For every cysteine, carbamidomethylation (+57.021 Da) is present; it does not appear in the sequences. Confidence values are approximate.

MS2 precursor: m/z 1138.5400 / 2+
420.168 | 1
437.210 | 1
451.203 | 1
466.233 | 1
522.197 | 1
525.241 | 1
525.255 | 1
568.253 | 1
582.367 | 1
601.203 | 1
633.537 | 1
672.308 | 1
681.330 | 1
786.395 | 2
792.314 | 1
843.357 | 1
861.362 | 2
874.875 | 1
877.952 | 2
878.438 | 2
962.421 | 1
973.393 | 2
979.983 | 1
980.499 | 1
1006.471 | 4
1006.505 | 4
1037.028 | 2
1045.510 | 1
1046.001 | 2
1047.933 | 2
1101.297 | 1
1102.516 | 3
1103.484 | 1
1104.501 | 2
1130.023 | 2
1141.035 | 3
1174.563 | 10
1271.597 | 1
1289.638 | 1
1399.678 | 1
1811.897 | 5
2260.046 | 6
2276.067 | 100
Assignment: GEMFGPGNAQLPAPPMLMFDR (99%)
Modifications: none
Calculated monoisotopic mass: 2275.0588 Da
Precursor mass error: +2.9 ppm
Organism: Caulobacter vibrioides
Precursor neutral mass: 2275.065 Da
Fragment ions:
437.210  y(3)
522.197  b(5)
568.253  y(4)
681.330  y(5)
843.357  b(9)-18
861.362  b(9)
877.952  y(16)^2+
979.983  y(18)^2+
1006.471  y(8)
1045.510  y(19)^2+
1102.516  b(11)
1130.023  precursor-17^2+
1174.563  y(10)
1811.897  y(17)
2276.067  precursor

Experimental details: The sample material stems from Caulobacter vibrioides NA1000. Experimental condition: strain: NA1000; medium: PYE. Digestion protease: trypsin. Mass spectrometer: timsTOF Pro.